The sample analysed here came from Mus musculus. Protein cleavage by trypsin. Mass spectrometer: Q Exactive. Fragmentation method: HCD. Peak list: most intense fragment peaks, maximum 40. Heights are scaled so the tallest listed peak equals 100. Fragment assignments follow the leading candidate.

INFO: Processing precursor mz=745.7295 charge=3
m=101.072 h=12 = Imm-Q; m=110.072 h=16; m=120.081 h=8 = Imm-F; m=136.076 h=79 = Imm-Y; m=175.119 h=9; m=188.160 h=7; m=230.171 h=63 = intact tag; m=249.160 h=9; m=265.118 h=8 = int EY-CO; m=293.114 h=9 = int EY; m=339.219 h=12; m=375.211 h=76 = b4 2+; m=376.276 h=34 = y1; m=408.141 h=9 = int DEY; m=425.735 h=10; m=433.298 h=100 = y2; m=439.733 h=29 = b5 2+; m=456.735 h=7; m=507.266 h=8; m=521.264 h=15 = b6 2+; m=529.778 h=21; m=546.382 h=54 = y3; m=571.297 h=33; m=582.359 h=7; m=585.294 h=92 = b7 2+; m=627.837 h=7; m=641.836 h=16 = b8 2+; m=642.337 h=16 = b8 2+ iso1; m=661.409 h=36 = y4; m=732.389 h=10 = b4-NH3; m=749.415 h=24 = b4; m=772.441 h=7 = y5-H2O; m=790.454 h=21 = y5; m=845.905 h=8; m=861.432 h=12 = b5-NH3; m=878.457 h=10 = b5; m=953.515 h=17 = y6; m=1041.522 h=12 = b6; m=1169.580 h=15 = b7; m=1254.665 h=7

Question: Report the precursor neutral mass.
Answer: 2234.167 Da; that is (m/z − 1.00728) times 3.

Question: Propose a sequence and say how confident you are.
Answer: (tmt)-RFTDEYQLYEDIGK(tmt)
Reliability: 99%

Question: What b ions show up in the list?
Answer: b4, b5, b6, b7 and b8.